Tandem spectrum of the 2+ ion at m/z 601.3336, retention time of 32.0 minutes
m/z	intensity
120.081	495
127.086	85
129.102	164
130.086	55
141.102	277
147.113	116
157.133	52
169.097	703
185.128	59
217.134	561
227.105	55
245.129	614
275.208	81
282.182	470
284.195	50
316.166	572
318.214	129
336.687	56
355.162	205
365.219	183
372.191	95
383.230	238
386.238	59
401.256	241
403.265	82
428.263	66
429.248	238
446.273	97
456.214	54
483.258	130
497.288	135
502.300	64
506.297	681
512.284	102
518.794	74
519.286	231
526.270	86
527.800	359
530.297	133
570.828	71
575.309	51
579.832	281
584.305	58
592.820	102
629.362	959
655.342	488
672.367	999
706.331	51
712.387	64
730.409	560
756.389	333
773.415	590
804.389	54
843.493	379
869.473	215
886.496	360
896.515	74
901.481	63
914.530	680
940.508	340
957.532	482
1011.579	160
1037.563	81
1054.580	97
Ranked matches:
1. FPALTPEQK(+43.01)K, probability 0.85
PTMs: carbamylation on K9 | Formula: C55H88N14O16 | Theoretical neutral mass: 1200.6503 Da | Matched intensity: 67% | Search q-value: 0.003 | Protein: Fructose-bisphosphate aldolase B (Aldob, Q91Y97) | Protein positions: 5-14 | Organism: Mus musculus | Residues whose order the peaks leave open: none
Annotation: {"147.11": "y1", "318.21": "y2", "446.27": "y3", "575.31": "y4", "672.37": "y5", "336.69": "y5 2+", "773.42": "y6", "886.50": "y7", "957.53": "y8", "1054.58": "y9", "527.80": "y9 2+", "245.13": "b2", "316.17": "b3", "429.25": "b4", "530.30": "b5", "756.39": "b7", "129.10": "y1-H2O", "130.09": "y1-NH3", "428.26": "y3-H2O", "655.34": "y5-NH3", "869.47": "y7-NH3", "940.51": "y8-NH3", "1037.56": "y9-NH3", "518.79": "y9-H2O 2+", "519.29": "y9-NH3 2+", "512.28": "b5-H2O", "217.13": "a2", "401.26": "a4", "502.30": "a5", "592.82": "prec-NH3 2+", "141.10": "int(PA-CO)", "157.13": "int(AL-CO)", "169.10": "int(PA)", "185.13": "int(AL)", "282.18": "int(PAL)", "355.16": "int(PEQ)", "383.23": "int(PALT)", "120.08": "imm F"}

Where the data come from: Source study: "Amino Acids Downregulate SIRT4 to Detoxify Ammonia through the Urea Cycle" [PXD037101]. This one is from Mus musculus. Recorded for this sample: material: liver; extract: carbamyl-lysine peptide immunoenrichment. Digestion was done with trypsin. Which instrument and fragmentation? Orbitrap Fusion Lumos and HCD.